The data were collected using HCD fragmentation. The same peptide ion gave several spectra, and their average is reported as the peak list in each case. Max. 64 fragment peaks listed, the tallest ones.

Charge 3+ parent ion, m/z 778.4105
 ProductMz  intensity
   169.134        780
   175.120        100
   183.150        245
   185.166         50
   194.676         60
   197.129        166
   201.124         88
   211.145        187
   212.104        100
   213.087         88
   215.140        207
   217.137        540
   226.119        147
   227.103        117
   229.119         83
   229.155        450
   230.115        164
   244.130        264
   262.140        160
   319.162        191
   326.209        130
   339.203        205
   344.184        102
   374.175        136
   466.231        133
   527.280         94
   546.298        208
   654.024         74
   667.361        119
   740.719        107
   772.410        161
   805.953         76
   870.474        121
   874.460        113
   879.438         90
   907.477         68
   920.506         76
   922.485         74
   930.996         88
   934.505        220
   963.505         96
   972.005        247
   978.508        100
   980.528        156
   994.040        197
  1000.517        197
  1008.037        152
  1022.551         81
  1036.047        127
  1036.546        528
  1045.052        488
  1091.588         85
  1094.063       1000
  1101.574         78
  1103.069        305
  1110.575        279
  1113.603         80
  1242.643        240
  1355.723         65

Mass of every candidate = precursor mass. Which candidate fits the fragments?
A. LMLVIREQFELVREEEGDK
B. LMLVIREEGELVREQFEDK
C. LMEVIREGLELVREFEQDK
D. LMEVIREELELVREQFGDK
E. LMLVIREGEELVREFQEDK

Choose D, LMEVIREELELVREQFGDK.

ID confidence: 99%
Assignments: [(262.140, "y2"), (319.162, "y3"), (466.231, "y4"), (879.438, "y7"), (978.508, "y8"), (1091.588, "y9"), (546.298, "y9 2+"), (667.361, "y11 2+"), (874.460, "y14 2+"), (930.996, "y15 2+"), (980.528, "y16 2+"), (654.024, "y16 3+"), (1045.052, "y17 2+"), (1110.575, "y18 2+"), (740.719, "y18 3+"), (374.175, "b3"), (1000.517, "b8"), (1113.603, "b9"), (1242.643, "b10"), (1355.723, "b11"), (805.953, "b13 2+"), (870.474, "b14 2+"), (934.505, "b15 2+"), (1008.037, "b16 2+"), (1036.546, "b17 2+"), (1094.063, "b18 2+"), (244.130, "y2-H2O"), (922.485, "y15-NH3 2+"), (1036.047, "y17-H2O 2+"), (1101.574, "y18-H2O 2+"), (217.137, "a2"), (772.410, "precursor-H2O 3+"), (201.124, "int EV-CO"), (229.119, "int EV")]